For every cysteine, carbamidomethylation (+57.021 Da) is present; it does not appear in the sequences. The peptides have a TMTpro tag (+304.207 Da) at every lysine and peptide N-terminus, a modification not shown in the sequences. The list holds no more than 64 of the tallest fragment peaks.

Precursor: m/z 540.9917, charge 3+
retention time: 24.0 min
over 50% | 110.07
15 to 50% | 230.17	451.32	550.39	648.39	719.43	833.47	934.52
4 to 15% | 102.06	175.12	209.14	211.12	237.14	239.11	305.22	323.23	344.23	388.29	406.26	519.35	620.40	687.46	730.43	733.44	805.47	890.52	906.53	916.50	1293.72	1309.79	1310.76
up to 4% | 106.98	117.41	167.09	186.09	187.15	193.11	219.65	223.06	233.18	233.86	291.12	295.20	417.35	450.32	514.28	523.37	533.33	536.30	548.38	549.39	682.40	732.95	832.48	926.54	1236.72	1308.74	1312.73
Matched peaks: 102.06 [imm(E)], 110.07 [imm(H)], 186.09 [AN internal], 209.14 [HV-CO internal], 211.12 [TH-CO internal], 237.14 [HV internal], 239.11 [TH internal], 305.22 [whole tag], 344.23 [y3++], 406.26 [b1], 451.32 [y1], 519.35 [b2], 536.30 [b7++], 550.39 [y2], 620.40 [a3], 648.39 [b3], 687.46 [y3], 719.43 [b4], 805.47 [a5], 833.47 [b5], 906.53 [a6], 916.50 [b6-H2O], 934.52 [b6]
Peptide call: TLEANTHVK
Estimated confidence: 0.99
Mods: only the fixed ones
Formula: C59[13C]14H123N15[15N]4O21
Theoretical neutral mass: 1619.9492 Da
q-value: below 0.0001
Protein: Tropomodulin-3 (Tmod3, Q9JHJ0)
Residues: 222-230
Residues the ladder does not order: none

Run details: The origin of the sample is Mus musculus. Experimental condition: material: medial prefrontal cortex. Cleavage enzyme: trypsin. Measured on Orbitrap Fusion Lumos.